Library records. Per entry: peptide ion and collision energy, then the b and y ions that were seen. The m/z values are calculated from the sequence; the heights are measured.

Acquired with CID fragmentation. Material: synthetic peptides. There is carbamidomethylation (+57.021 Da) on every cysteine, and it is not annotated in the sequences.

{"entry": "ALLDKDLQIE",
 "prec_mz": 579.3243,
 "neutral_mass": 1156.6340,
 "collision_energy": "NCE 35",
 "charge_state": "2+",
 "data": [[185.128,9,"b2"],[261.145,42,"y2"],[298.213,7,"b3"],[389.203,11,"y3"],[413.239,9,"b4"],[449.256,17,"b8²⁺"],[487.264,31,"y8²⁺"],[502.287,3,"y4"],[505.798,77,"b9²⁺"],[541.334,12,"b5"],[543.806,4,"y9²⁺"],[617.314,3,"y5"],[656.361,2,"b6"],[745.409,6,"y6"],[769.445,17,"b7"],[860.436,24,"y7"],[897.504,100,"b8"],[973.520,44,"y8"],[1010.588,36,"b9"]]}

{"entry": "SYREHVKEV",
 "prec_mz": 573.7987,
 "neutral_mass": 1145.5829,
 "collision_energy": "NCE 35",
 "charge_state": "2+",
 "data": [[247.129,1,"y2"],[337.156,4,"b5²⁺"],[375.224,19,"y3"],[386.690,6,"b6²⁺"],[407.204,3,"b3"],[448.751,1,"y7²⁺"],[450.738,84,"b7²⁺"],[474.292,7,"y4"],[515.259,100,"b8²⁺"],[536.246,9,"b4"],[611.351,6,"y5"],[673.305,28,"b5"],[740.394,3,"y6"],[772.374,63,"b6"],[900.469,21,"b7"]]}

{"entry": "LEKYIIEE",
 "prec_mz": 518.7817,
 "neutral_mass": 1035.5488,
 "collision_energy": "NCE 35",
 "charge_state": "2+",
 "data": [[148.060,6,"y1"],[243.134,46,"b2"],[277.103,29,"y2"],[371.229,10,"b3"],[380.734,3,"b6²⁺"],[390.187,35,"y3"],[397.718,4,"y6²⁺"],[445.255,58,"b7²⁺"],[462.240,38,"y7²⁺"],[503.271,11,"y4"],[534.292,7,"b4"],[647.376,57,"b5"],[666.334,25,"y5"],[760.460,100,"b6"],[794.429,85,"y6"],[889.503,72,"b7"],[923.472,10,"y7"]]}

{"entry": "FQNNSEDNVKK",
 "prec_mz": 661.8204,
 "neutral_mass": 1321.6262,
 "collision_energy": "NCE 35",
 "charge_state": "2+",
 "data": [[275.208,7,"y2"],[276.134,28,"b2"],[302.177,2,"y5²⁺"],[374.276,3,"y3"],[390.177,5,"b3"],[488.319,28,"y4"],[504.220,10,"b4"],[524.257,18,"y9²⁺"],[588.286,23,"y10²⁺"],[591.252,8,"b5"],[603.346,42,"y5"],[732.389,12,"y6"],[819.421,32,"y7"],[835.322,28,"b7"],[933.464,28,"y8"],[949.365,7,"b8"],[1047.506,100,"y9"],[1048.433,40,"b9"],[1175.565,3,"y10"],[1176.528,8,"b10"]]}

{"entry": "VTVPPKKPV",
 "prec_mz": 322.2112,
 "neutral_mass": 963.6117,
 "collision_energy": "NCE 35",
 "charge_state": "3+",
 "data": [[118.086,1,"y1"],[201.123,13,"b2"],[284.694,1,"y5²⁺"],[333.221,31,"y6²⁺"],[382.755,100,"y7²⁺"],[424.274,3,"b8²⁺"],[433.279,69,"y8²⁺"],[568.382,3,"y5"],[665.434,2,"y6"]]}

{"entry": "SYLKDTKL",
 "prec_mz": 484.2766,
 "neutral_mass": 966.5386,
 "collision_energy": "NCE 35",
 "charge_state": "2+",
 "data": [[251.103,37,"b2"],[260.197,4,"y2"],[359.229,13,"y6²⁺"],[361.245,82,"y3"],[364.187,10,"b3"],[418.729,14,"b7²⁺"],[440.761,11,"y7²⁺"],[476.271,52,"y4"],[492.282,6,"b4"],[604.366,26,"y5"],[607.309,100,"b5"],[708.356,10,"b6"],[717.451,43,"y6"],[836.451,12,"b7"]]}

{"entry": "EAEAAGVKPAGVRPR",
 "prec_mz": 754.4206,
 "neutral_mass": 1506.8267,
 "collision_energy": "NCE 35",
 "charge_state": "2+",
 "data": [[272.172,11,"y2"],[330.130,2,"b3"],[376.730,2,"y7²⁺"],[401.167,2,"b4"],[427.224,4,"b9²⁺"],[428.273,6,"y3"],[440.777,10,"y8²⁺"],[472.204,3,"b5"],[490.312,3,"y9²⁺"],[491.254,5,"b11²⁺"],[518.822,11,"y10²⁺"],[527.341,2,"y4"],[529.225,10,"b6"],[554.341,5,"y11²⁺"],[584.363,3,"y5"],[589.859,100,"y12²⁺"],[618.838,5,"b13²⁺"],[628.294,15,"b7"],[654.381,9,"y13²⁺"],[655.400,4,"y6"],[667.365,15,"b14²⁺"],[689.899,74,"y14²⁺"],[880.548,31,"y8"],[979.616,6,"y9"],[1036.637,6,"y10"],[1080.568,2,"b12"],[1107.675,3,"y11"],[1178.712,1,"y12"],[1236.670,7,"b13"],[1333.722,10,"b14"]]}

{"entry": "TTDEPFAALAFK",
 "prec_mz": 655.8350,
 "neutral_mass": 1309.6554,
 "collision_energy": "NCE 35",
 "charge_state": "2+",
 "data": [[203.103,4,"b2"],[294.181,4,"y2"],[318.130,6,"b3"],[365.218,8,"y3"],[384.226,2,"y7²⁺"],[432.753,9,"y8²⁺"],[447.172,20,"b4"],[478.302,10,"y4"],[497.274,4,"y9²⁺"],[544.225,3,"b5"],[549.340,8,"y5"],[554.787,4,"y10²⁺"],[605.311,6,"y11²⁺"],[620.377,20,"y6"],[691.293,1,"b6"],[762.330,4,"b7"],[767.445,5,"y7"],[833.368,5,"b8"],[864.498,100,"y8"],[946.452,6,"b9"],[993.540,12,"y9"],[1017.489,4,"b10"],[1108.567,43,"y10"],[1164.557,3,"b11"]]}